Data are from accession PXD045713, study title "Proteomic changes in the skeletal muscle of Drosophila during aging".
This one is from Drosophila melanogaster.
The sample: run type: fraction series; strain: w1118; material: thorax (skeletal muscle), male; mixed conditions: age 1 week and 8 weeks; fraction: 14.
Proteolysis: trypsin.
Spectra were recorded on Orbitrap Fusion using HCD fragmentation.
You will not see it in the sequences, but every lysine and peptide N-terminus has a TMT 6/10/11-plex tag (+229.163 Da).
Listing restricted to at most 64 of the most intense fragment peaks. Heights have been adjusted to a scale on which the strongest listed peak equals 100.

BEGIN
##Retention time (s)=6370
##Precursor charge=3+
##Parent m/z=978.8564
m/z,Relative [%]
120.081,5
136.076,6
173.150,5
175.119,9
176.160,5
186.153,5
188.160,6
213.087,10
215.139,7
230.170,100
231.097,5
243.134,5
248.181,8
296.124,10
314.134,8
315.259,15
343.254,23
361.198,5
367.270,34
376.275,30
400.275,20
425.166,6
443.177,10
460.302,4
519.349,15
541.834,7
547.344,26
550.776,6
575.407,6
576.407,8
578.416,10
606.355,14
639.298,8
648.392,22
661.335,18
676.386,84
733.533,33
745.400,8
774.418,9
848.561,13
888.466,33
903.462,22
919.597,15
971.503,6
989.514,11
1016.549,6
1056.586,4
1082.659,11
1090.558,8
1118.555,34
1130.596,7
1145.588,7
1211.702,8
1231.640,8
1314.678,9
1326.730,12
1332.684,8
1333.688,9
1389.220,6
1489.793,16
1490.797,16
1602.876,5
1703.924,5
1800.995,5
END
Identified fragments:
376.275	y1
733.533	y2
367.270	y2^2
848.561	y3
919.597	y4
460.302	y4^2
1082.659	y5
541.834	y5^2
1211.702	y6
606.355	y6^2
1326.730	y7
1489.793	y8
745.400	y8^2
1602.876	y9
1703.924	y10
343.254	b1
400.275	b2
547.344	b3
676.386	b4
888.466	b6
989.514	b7
1118.555	b8
1231.640	b9
1332.684	b10
971.503	b7-H2O
1314.678	b10-H2O
315.259	a1
519.349	a3
648.392	a4
1090.558	a8
213.087	internal-PD
215.139	internal-LT
231.097	internal-TE
243.134	internal-EL
296.124	internal-PDT-H2O
314.134	internal-PDT
443.177	internal-EPDT
120.081	immonium F
136.076	immonium Y
230.170	intact tag
1333.688	b10 13C
1490.797	y8 13C
Candidate sequences: {"LGFEPDTELTIYDEYADKK": 0.99}
Mods: only the fixed ones; Chemical formula: C126[13C]12H211N24[15N]3O42; Cleavages seen: 17 of 18; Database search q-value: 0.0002; Protein: Ubiquitin carboxyl-terminal hydrolase 7 (Usp7, Q9VYQ8); Species: Drosophila melanogaster; Observed mass: 2933.547 Da